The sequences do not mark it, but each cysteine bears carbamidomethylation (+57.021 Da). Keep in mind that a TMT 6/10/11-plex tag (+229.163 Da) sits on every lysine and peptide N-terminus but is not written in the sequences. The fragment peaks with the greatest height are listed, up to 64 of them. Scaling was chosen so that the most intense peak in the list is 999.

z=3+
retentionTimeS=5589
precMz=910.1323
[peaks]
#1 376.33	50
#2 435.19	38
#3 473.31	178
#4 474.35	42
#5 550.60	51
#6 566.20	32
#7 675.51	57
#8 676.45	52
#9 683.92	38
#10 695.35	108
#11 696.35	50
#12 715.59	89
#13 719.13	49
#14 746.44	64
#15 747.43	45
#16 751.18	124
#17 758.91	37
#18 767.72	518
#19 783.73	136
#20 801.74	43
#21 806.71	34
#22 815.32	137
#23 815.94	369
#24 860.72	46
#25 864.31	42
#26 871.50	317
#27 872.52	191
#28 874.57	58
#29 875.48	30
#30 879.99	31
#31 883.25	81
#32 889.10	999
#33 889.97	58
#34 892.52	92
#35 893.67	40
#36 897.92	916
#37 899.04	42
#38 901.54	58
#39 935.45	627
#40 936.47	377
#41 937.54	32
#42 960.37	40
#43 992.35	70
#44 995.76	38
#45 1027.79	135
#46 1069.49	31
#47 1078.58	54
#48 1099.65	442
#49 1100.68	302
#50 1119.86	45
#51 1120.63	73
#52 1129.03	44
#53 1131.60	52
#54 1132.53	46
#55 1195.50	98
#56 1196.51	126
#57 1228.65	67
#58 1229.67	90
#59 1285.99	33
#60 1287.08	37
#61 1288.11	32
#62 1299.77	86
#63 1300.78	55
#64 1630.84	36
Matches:
1. M[Oxidation]LWGSDPYPHAEPQQATTPK [firm]
Modified residues: oxidation on M1; Theoretical neutral mass: 2727.3732 Da; Precursor mass error: +0.7 ppm; Cleavages seen: 11 of 19; Protein match: Protein PRRC2C (PRRC2C, Q9Y520); Protein's organism: Homo sapiens; Stretches of unproven order: M1-D6, P7-Y8, P13-Q14
Labelled peaks:
y1 +K	376.33
y2 +P	473.31
y4 +TT	675.51
y5 +A	746.44
y6 +Q	874.57
y8 +PQ	1099.65
y9 +E	1228.65
y10 +A	1299.77
y11++ +H	719.13
y12++ +P	767.72
y14++ +PY	897.92
b6	935.45
b8 +PY	1195.50
b10++ +PH	715.59
b11++ +A	751.18
b12++ +E	815.32
b16++	1027.79
y2 isotope	474.35
y6 isotope	875.48
b6 isotope	936.47
y8 isotope	1100.68
y10 isotope	1300.78

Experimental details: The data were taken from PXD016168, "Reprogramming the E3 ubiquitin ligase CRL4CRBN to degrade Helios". Sample origin: Homo sapiens. The sample: run type: fraction series; strain: Jurkat; material: cells; health: T-cell acute lymphoblastic leukemia cell line; time: 4 hours; tmt channels: vehicle (DMSO) x3, ALV1 1 µM, ALV2 1 µM; fraction: 7. Protein digestion was performed with trypsin. Spectra from Orbitrap Fusion Lumos, fragmentation method CID. Fragments were measured at unit resolution, so match them within 0.5 m/z.